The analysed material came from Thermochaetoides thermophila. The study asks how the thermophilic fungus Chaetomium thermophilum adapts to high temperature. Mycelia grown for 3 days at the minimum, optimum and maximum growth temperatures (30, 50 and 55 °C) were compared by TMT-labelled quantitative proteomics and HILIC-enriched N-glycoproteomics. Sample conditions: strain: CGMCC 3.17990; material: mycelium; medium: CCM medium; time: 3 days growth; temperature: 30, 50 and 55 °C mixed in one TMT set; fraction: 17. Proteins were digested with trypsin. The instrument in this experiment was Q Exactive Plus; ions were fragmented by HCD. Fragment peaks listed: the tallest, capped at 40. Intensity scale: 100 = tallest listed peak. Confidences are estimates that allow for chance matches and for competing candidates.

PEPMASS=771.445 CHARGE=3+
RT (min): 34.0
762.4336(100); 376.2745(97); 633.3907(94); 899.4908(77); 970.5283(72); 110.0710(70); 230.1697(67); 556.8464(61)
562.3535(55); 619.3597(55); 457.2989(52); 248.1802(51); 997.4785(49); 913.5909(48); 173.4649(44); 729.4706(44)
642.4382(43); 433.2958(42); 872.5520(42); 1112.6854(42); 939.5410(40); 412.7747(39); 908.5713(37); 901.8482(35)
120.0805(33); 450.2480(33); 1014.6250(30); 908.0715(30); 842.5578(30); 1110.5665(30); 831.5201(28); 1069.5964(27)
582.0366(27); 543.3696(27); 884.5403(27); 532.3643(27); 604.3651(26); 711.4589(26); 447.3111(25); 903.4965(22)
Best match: [+229.1629]-TVIVSLAQAMVAHEAWK[+229.1629] [almost certain]
Intensity explained: 53% | Species: Chaetomium thermophilum
Peak assignments: 762.4336 [y(4)] | 376.2745 [y(1)] | 633.3907 [y(3)] | 899.4908 [y(5)] | 970.5283 [y(6)] | 110.0710 [immonium H] | 230.1697 [whole tag] | 562.3535 [y(2)] | 913.5909 [b(7)] | 729.4706 [b(5)] | 642.4382 [b(4)] | 1112.6854 [b(9)] | 450.2480 [y(5)^2] | 842.5578 [b(6)] | 1069.5964 [y(7)] | 543.3696 [b(3)] | 711.4589 [b(5)-H2O]